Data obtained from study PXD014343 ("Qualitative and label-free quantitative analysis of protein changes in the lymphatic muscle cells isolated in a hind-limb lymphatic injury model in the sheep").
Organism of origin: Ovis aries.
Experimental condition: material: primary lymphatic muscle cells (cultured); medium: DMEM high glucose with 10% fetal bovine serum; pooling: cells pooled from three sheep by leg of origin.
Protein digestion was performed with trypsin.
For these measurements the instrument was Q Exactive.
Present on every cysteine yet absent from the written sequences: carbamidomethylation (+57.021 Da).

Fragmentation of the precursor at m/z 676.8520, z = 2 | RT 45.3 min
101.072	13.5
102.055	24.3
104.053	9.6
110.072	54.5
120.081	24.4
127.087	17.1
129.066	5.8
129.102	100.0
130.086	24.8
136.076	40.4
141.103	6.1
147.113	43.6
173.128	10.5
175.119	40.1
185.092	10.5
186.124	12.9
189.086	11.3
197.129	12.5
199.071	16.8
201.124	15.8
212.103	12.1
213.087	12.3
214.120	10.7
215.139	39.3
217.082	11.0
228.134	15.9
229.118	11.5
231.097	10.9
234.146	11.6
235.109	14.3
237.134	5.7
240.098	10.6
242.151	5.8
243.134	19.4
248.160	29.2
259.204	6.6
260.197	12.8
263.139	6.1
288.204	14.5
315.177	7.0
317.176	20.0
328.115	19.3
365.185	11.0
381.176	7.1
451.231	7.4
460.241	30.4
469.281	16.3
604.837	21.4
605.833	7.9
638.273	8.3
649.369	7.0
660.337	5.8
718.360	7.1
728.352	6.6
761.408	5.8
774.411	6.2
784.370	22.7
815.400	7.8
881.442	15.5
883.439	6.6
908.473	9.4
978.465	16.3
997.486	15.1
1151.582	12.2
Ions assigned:
y1 +K 147.113
y6 784.370
y8 +NV 997.486
b2 +EL 243.134
b8 883.439
y1-H2O 129.102
y1-NH3 130.086
a1 102.055
a2 215.139
immonium Q 101.072
immonium H 110.072
Sequence: ELLNVGQEHWK (prob. 0.99)
PTMs: none
Monoisotopic mass: 1351.6884 Da
Mass error: +0.7 ppm
Intensity explained: 34%
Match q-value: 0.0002